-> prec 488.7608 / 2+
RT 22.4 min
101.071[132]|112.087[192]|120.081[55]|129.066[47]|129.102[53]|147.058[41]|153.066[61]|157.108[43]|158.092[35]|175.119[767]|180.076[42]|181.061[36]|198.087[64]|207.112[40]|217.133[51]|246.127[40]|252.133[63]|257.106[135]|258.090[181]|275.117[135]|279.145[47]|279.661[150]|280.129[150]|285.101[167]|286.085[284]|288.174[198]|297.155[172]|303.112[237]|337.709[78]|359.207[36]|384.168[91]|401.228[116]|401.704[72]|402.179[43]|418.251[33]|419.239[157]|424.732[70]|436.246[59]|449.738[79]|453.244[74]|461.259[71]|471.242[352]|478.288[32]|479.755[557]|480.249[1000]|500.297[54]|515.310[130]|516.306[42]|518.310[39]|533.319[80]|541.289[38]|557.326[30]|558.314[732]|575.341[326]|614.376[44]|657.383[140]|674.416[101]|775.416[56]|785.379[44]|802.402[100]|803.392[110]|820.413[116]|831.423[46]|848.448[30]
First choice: QC(pam)VPFRR
Assignment confidence: 90%
Formula: C42H69N15O10S; Monoisotopic mass: 975.5073 Da; Precursor mass error: -0.2 ppm; Bonds covered: 5 of 6; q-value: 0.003; Source protein: Large ribosomal subunit protein uL22 (RPL17, P18621); Neutral mass: 975.507 Da
Peak identities:
101.071: a1
112.087: Imm-R-NH3
120.081: Imm-F
157.108: y1-H2O
158.092: y1-NH3
175.119: y1
275.117: a2
279.661: y4-NH3²⁺
285.101: b2-H2O
286.085: b2-NH3
288.174: y4²⁺
303.112: b2
337.709: y5²⁺
384.168: b3-H2O
401.228: PFR internal
401.704: b6²⁺
402.179: b3
424.732: y6²⁺
461.259: y3-NH3
478.288: y3
479.755: prec-H2O²⁺
480.249: prec-NH3²⁺
500.297: VPFR internal
558.314: y4-NH3
575.341: y4
657.383: y5-NH3
674.416: y5
785.379: b6-NH3
802.402: b6
831.423: y6-NH3
848.448: y6

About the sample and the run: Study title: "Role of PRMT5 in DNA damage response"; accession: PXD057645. Sample organism: Homo sapiens. The study examines PRMT5, a symmetric arginine dimethyltransferase, and its interacting nuclear and mitochondrial proteins in human cells, and evaluates arginine methylation of these partners. Conditions of this sample: treatment: untreated. The peptides come from proteins digested with trypsin. Acquisition: HCD on Orbitrap Exploris 240.